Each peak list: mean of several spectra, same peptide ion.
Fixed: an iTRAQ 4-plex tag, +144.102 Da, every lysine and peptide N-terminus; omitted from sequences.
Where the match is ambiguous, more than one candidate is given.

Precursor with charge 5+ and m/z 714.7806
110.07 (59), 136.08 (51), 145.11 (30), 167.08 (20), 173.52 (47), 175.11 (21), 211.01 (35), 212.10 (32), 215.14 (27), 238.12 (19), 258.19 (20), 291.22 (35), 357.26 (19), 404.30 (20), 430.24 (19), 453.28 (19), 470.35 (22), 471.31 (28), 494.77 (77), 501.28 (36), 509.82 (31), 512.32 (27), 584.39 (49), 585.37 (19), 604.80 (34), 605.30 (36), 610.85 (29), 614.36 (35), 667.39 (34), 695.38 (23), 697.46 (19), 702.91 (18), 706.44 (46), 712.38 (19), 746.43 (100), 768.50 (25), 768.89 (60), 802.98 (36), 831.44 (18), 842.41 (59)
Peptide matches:
1. VADALTNAVAHVDDM(ox)PNALSALSDLHAHKLR, 90%
Modified residues: oxidation on M15
Elemental formula: C148[13C]6H253N45[15N]2O48S
Monoisotopic mass: 3568.8664 Da
Bond coverage: 14 of 30
Order taken from the database: V1-D3, T6-D14, P16-A18, S23-D24, H28-R31
Ion assignments:
110.07 59 H immonium
136.08 51 unassigned
145.11 30 tag ion
167.08 20 unassigned
173.52 47 unassigned
175.11 21 unassigned
211.01 35 unassigned
212.10 32 internal PN
215.14 27 internal LT
238.12 19 unassigned
258.19 20 unassigned
291.22 35 unassigned
357.26 19 unassigned
404.30 20 unassigned
430.24 19 b3
453.28 19 y6(2+)
470.35 22 unassigned
471.31 28 unassigned
494.77 77 unassigned
501.28 36 b4
509.82 31 y7(2+)
512.32 27 unassigned
584.39 49 unassigned
585.37 19 unassigned
604.80 34 unassigned
605.30 36 unassigned
610.85 29 y9(2+)
614.36 35 b5
667.39 34 y10(2+)
695.38 23 unassigned
697.46 19 y4
702.91 18 y11(2+)
706.44 46 unassigned
712.38 19 unassigned
746.43 100 y12(2+)
768.50 25 y5
768.89 60 b14(2+)
802.98 36 y13(2+)
831.44 18 unassigned
842.41 59 b15(2+)

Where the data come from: Biological source: Plasmodium falciparum. Precursor fragmentation: HCD.